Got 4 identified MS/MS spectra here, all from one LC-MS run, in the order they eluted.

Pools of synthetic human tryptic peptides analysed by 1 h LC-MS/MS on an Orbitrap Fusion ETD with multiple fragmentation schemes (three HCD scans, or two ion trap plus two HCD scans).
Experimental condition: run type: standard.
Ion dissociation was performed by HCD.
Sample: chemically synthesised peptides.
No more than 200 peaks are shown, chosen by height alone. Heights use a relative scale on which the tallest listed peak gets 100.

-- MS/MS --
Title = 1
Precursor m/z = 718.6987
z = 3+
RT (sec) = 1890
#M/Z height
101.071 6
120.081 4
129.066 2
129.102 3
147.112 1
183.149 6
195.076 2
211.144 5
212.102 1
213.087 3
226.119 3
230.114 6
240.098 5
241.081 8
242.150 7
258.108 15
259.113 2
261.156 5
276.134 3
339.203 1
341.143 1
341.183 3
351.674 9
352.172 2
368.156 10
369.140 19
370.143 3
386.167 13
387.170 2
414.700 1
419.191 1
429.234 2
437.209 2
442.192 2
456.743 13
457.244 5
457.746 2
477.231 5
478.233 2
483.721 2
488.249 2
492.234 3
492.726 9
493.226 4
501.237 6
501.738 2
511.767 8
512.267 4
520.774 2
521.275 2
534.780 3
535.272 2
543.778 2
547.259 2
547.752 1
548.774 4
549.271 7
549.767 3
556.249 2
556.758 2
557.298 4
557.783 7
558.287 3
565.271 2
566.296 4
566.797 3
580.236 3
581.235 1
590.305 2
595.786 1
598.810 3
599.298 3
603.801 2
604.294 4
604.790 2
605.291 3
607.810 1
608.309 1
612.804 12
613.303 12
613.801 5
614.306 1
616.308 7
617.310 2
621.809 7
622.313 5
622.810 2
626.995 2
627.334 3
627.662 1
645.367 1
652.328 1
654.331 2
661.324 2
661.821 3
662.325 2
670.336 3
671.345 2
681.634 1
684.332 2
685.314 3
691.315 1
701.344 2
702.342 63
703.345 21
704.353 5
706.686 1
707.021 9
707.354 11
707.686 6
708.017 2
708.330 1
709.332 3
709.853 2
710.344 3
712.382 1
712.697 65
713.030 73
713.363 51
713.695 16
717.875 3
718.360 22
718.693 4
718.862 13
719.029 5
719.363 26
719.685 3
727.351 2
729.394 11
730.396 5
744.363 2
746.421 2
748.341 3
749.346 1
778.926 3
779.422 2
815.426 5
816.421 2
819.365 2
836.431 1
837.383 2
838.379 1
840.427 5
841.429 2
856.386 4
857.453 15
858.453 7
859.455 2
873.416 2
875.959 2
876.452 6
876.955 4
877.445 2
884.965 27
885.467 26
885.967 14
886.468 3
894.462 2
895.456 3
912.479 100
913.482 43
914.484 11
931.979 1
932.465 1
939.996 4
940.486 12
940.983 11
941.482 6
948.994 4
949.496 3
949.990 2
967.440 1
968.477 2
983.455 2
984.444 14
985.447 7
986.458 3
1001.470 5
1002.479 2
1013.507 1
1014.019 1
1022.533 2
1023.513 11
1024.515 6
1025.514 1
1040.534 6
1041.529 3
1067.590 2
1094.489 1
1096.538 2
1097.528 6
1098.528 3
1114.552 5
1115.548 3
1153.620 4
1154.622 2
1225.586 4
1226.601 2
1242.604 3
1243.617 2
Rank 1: QEQPDKFQIQPLPQSENK
ID confidence: 0.99
Precursor neutral mass: 2153.074 Da
Peak annotations: [(147.112, "y1"), (261.156, "y2"), (477.231, "y4"), (702.342, "y6"), (351.674, "y6(2+)"), (815.426, "y7"), (912.479, "y8"), (456.743, "y8(2+)"), (1040.534, "y9"), (520.774, "y9(2+)"), (1153.620, "y10"), (778.926, "y13(2+)"), (836.431, "y14(2+)"), (884.965, "y15(2+)"), (948.994, "y16(2+)"), (1013.507, "y17(2+)"), (258.108, "b2"), (386.167, "b3"), (873.416, "b7"), (437.209, "b7(2+)"), (1001.470, "b8"), (501.237, "b8(2+)"), (1114.552, "b9"), (557.783, "b9(2+)"), (1242.604, "b10"), (621.809, "b10(2+)"), (670.336, "b11(2+)"), (129.102, "y1-18"), (684.332, "y6-18"), (685.314, "y6-17"), (894.462, "y8-18"), (895.456, "y8-17"), (1022.533, "y9-18"), (1023.513, "y9-17"), (511.767, "y9-18(2+)"), (875.959, "y15-18(2+)"), (876.452, "y15-17(2+)"), (939.996, "y16-18(2+)"), (940.486, "y16-17(2+)"), (240.098, "b2-18"), (241.081, "b2-17"), (368.156, "b3-18"), (369.140, "b3-17"), (580.236, "b5-18"), (708.330, "b6-18"), (856.386, "b7-17"), (983.455, "b8-18"), (984.444, "b8-17"), (492.234, "b8-18(2+)"), (492.726, "b8-17(2+)"), (1096.538, "b9-18"), (1097.528, "b9-17"), (548.774, "b9-18(2+)"), (549.271, "b9-17(2+)"), (1225.586, "b10-17"), (612.804, "b10-18(2+)"), (661.324, "b11-18(2+)"), (661.821, "b11-17(2+)"), (101.071, "a1"), (230.114, "a2"), (712.697, "precursor-18(3+)"), (183.149, "int PL-28"), (211.144, "int PL"), (213.087, "int PD"), (226.119, "int QP"), (242.150, "int QI"), (276.134, "int FQ"), (339.203, "int IQP"), (341.143, "int QPD"), (341.183, "int PDK"), (442.192, "int PQSE"), (488.249, "int PDKF"), (616.308, "int PDKFQ"), (652.328, "int PLPQSE"), (729.394, "int PDKFQI"), (120.081, "imm F"), (259.113, "b2 13C"), (352.172, "y6(2+) 13C"), (370.143, "b3-17 13C"), (387.170, "b3 13C"), (457.244, "y8(2+) 13C"), (457.746, "y8(2+) 13C2"), (478.233, "y4 13C"), (493.226, "b8-17(2+) 13C"), (501.738, "b8(2+) 13C"), (512.267, "y9-18(2+) 13C"), (521.275, "y9(2+) 13C"), (549.767, "b9-17(2+) 13C"), (558.287, "b9(2+) 13C"), (581.235, "b5-18 13C"), (613.303, "b10-18(2+) 13C"), (613.801, "b10-18(2+) 13C2"), (614.306, "b10-18(2+) 13C3"), (617.310, "int PDKFQ 13C"), (622.313, "b10(2+) 13C"), (622.810, "b10(2+) 13C2"), (662.325, "b11-17(2+) 13C"), (703.345, "y6 13C"), (704.353, "y6 13C2"), (713.030, "precursor-18(3+) 13C"), (713.363, "precursor-18(3+) 13C2"), (713.695, "precursor-18(3+) 13C3"), (730.396, "int PDKFQI 13C"), (779.422, "y13(2+) 13C"), (816.421, "y7 13C"), (876.955, "y15-17(2+) 13C"), (885.467, "y15(2+) 13C"), (885.967, "y15(2+) 13C2"), (886.468, "y15(2+) 13C3"), (913.482, "y8 13C"), (914.484, "y8 13C2"), (940.983, "y16-17(2+) 13C"), (941.482, "y16-17(2+) 13C2"), (949.496, "y16(2+) 13C"), (949.990, "y16(2+) 13C2"), (985.447, "b8-17 13C"), (986.458, "b8-17 13C2"), (1002.479, "b8 13C"), (1024.515, "y9-17 13C"), (1025.514, "y9-17 13C2"), (1041.529, "y9 13C"), (1098.528, "b9-17 13C"), (1115.548, "b9 13C"), (1154.622, "y10 13C"), (1243.617, "b10 13C")]

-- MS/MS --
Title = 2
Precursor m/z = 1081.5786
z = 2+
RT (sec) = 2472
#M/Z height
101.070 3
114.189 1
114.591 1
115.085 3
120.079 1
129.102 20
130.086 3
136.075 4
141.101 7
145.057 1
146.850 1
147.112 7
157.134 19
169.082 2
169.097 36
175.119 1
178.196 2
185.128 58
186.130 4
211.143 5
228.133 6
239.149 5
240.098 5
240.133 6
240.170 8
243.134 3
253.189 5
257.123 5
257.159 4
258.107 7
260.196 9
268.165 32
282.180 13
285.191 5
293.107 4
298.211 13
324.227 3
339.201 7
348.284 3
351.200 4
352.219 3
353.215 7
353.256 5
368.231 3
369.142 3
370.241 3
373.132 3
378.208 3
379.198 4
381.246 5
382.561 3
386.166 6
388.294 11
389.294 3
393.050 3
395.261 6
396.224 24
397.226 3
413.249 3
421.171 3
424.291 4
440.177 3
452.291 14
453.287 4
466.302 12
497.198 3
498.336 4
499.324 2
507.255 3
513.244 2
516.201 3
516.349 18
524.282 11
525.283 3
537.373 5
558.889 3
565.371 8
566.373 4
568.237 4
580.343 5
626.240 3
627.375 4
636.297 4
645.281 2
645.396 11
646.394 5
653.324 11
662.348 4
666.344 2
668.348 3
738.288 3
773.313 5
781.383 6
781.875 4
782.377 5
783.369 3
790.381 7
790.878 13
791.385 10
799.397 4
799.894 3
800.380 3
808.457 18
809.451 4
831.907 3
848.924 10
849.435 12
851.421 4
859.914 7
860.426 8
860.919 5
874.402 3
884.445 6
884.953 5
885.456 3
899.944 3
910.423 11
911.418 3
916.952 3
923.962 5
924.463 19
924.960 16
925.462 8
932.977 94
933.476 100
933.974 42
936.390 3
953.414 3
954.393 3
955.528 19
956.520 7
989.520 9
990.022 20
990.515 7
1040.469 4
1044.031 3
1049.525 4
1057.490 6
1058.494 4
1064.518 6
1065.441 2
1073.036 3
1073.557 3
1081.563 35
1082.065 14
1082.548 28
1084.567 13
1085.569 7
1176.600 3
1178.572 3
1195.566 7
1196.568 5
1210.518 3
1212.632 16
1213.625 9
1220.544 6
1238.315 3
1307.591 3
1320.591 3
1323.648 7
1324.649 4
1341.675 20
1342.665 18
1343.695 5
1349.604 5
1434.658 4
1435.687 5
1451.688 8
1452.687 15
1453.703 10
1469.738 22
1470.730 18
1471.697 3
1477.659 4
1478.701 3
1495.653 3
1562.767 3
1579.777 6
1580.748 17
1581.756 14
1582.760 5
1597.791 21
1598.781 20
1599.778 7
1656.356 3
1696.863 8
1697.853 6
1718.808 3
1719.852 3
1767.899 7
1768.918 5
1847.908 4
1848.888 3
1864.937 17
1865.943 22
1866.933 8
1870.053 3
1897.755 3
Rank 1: ALLPAVQQEQEFYEQKIK
ID confidence: 0.99
Precursor neutral mass: 2161.143 Da
Peak annotations: [(147.112, "y1"), (260.196, "y2"), (388.294, "y3"), (516.349, "y4"), (645.396, "y5"), (808.457, "y6"), (955.528, "y7"), (1084.567, "y8"), (1212.632, "y9"), (1341.675, "y10"), (1469.738, "y11"), (1597.791, "y12"), (799.397, "y12(2+)"), (1696.863, "y13"), (848.924, "y13(2+)"), (1767.899, "y14"), (884.445, "y14(2+)"), (1864.937, "y15"), (932.977, "y15(2+)"), (989.520, "y16(2+)"), (185.128, "b2"), (298.211, "b3"), (395.261, "b4"), (466.302, "b5"), (565.371, "b6"), (129.102, "y1-18"), (130.086, "y1-17"), (499.324, "y4-17"), (627.375, "y5-18"), (1323.648, "y10-18"), (1451.688, "y11-18"), (1452.687, "y11-17"), (1579.777, "y12-18"), (1580.748, "y12-17"), (790.381, "y12-18(2+)"), (790.878, "y12-17(2+)"), (1847.908, "y15-17"), (923.962, "y15-18(2+)"), (924.463, "y15-17(2+)"), (157.134, "a2"), (537.373, "a6"), (141.101, "int PA-28"), (169.097, "int PA"), (211.143, "int LP"), (228.133, "int VQ"), (240.098, "int QE-18"), (257.123, "int QQ"), (257.159, "int QK"), (258.107, "int QE"), (268.165, "int PAV"), (282.180, "int LPA"), (324.227, "int LLP"), (386.166, "int QQE"), (396.224, "int PAVQ"), (421.171, "int YEQ"), (524.282, "int PAVQQ"), (568.237, "int QEFY"), (653.324, "int PAVQQE"), (101.070, "imm Q"), (120.079, "imm F"), (136.075, "imm Y"), (186.130, "b2 13C"), (389.294, "y3 13C"), (397.226, "int PAVQ 13C"), (525.283, "int PAVQQ 13C"), (566.373, "b6 13C"), (646.394, "y5 13C"), (791.385, "y12-17(2+) 13C"), (799.894, "y12(2+) 13C"), (884.953, "y14(2+) 13C"), (885.456, "y14(2+) 13C2"), (924.960, "y15-17(2+) 13C"), (925.462, "y15-17(2+) 13C2"), (933.476, "y15(2+) 13C"), (933.974, "y15(2+) 13C2"), (990.022, "y16(2+) 13C"), (990.515, "y16(2+) 13C2"), (1085.569, "y8 13C"), (1324.649, "y10-18 13C"), (1453.703, "y11-17 13C"), (1470.730, "y11 13C"), (1581.756, "y12-17 13C"), (1582.760, "y12-17 13C2"), (1598.781, "y12 13C"), (1599.778, "y12 13C2"), (1697.853, "y13 13C"), (1865.943, "y15 13C"), (1866.933, "y15 13C2")]

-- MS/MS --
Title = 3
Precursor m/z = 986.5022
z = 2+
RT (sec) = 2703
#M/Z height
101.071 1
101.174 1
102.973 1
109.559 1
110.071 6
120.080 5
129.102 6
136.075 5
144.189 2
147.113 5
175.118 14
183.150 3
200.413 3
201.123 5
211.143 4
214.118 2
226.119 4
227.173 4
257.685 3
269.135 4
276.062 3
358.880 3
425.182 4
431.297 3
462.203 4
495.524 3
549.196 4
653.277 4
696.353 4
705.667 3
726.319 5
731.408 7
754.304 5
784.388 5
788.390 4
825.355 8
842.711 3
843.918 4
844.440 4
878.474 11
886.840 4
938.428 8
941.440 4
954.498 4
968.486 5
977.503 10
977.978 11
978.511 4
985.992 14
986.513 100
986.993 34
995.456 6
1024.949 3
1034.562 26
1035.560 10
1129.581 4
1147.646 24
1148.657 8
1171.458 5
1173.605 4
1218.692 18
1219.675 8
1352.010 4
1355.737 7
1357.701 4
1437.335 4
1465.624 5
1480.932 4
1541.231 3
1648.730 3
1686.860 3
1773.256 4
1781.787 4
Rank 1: WVDDTHALGVFSSPITAR
ID confidence: 0.99
Precursor neutral mass: 1970.990 Da
Peak annotations: [(175.118, "y1"), (731.408, "y7"), (878.474, "y8"), (1034.562, "y10"), (1147.646, "y11"), (1218.692, "y12"), (1355.737, "y13"), (1686.860, "y16"), (843.918, "y16(2+)"), (754.304, "b6"), (825.355, "b7"), (938.428, "b8"), (995.456, "b9"), (726.319, "a6"), (977.503, "precursor-18(2+)"), (977.978, "precursor-17(2+)"), (183.150, "int PI-28"), (211.143, "int PI"), (110.071, "imm H"), (120.080, "imm F"), (1035.560, "y10 13C"), (1148.657, "y11 13C")]

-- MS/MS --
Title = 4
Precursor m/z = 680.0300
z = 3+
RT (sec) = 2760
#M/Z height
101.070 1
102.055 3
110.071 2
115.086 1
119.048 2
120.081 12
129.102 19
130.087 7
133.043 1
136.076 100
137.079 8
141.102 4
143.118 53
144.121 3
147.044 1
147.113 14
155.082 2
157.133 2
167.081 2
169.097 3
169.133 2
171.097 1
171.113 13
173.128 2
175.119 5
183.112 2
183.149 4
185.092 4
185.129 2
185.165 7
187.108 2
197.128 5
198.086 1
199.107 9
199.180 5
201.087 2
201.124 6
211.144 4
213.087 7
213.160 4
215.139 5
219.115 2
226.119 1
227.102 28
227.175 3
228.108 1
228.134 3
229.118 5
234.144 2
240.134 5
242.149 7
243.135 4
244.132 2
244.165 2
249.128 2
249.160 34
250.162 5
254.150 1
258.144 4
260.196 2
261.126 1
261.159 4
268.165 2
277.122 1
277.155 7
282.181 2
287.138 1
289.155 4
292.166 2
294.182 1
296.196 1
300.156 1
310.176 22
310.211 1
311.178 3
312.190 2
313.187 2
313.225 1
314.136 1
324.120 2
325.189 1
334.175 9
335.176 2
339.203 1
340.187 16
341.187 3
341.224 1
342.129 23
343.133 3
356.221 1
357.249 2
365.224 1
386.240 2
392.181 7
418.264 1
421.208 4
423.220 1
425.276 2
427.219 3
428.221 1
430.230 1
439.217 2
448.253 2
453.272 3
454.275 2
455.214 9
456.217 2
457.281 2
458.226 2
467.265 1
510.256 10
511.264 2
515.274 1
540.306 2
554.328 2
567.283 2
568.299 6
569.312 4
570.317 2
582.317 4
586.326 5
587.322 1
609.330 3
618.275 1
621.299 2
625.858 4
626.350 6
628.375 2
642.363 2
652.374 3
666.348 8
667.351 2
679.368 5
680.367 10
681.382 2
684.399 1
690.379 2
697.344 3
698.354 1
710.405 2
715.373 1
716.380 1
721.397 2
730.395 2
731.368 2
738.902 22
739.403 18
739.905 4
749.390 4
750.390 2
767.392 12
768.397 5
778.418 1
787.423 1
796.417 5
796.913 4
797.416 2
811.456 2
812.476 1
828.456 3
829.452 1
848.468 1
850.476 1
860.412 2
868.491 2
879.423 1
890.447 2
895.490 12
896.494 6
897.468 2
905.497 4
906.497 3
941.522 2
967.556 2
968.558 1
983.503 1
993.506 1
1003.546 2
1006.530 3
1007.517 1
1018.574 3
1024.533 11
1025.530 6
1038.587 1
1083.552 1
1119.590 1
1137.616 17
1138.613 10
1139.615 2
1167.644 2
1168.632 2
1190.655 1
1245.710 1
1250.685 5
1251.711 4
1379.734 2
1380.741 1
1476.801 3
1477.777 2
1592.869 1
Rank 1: GIYIDPEILEKTGVAEYK
ID confidence: 0.99
Precursor neutral mass: 2037.068 Da
Peak annotations: [(147.113, "y1"), (310.176, "y2"), (439.217, "y3"), (510.256, "y4"), (609.330, "y5"), (666.348, "y6"), (767.392, "y7"), (895.490, "y8"), (448.253, "y8(2+)"), (1024.533, "y9"), (1137.616, "y10"), (569.312, "y10(2+)"), (1250.685, "y11"), (625.858, "y11(2+)"), (1379.734, "y12"), (690.379, "y12(2+)"), (1476.801, "y13"), (738.902, "y13(2+)"), (796.417, "y14(2+)"), (171.113, "b2"), (334.175, "b3"), (715.373, "b13(2+)"), (129.102, "y1-18"), (130.087, "y1-17"), (292.166, "y2-18"), (421.208, "y3-18"), (749.390, "y7-18"), (1006.530, "y9-18"), (1007.517, "y9-17"), (1119.590, "y10-18"), (730.395, "y13-17(2+)"), (787.423, "y14-18(2+)"), (143.118, "a2"), (185.092, "int DP-28"), (199.107, "int PE-28"), (199.180, "int IL-28"), (201.087, "int AE"), (201.124, "int ID-28"), (213.087, "int DP"), (215.139, "int EI-28"), (227.102, "int PE"), (227.175, "int IL"), (228.134, "int GVA"), (229.118, "int ID"), (240.134, "int EK-18"), (243.135, "int EI"), (249.160, "int IY-28"), (258.144, "int EK"), (277.155, "int IY"), (300.156, "int VAE"), (324.120, "int DPE-18"), (340.187, "int PEI"), (342.129, "int DPE"), (356.221, "int EIL"), (386.240, "int KTGV"), (392.181, "int YID"), (453.272, "int PEIL"), (455.214, "int IDPE"), (582.317, "int PEILE"), (710.405, "int PEILEK"), (102.055, "imm E"), (136.076, "imm Y"), (137.079, "imm Y 13C"), (144.121, "a2 13C"), (228.108, "int PE 13C"), (250.162, "int IY-28 13C"), (311.178, "y2 13C"), (335.176, "b3 13C"), (341.187, "int PEI 13C"), (343.133, "int DPE 13C"), (454.275, "int PEIL 13C"), (456.217, "int IDPE 13C"), (511.264, "y4 13C"), (667.351, "y6 13C"), (739.403, "y13(2+) 13C"), (739.905, "y13(2+) 13C2"), (750.390, "y7-18 13C"), (768.397, "y7 13C"), (796.913, "y14(2+) 13C"), (797.416, "y14(2+) 13C2"), (896.494, "y8 13C"), (1025.530, "y9 13C"), (1138.613, "y10 13C"), (1139.615, "y10 13C2"), (1380.741, "y12 13C")]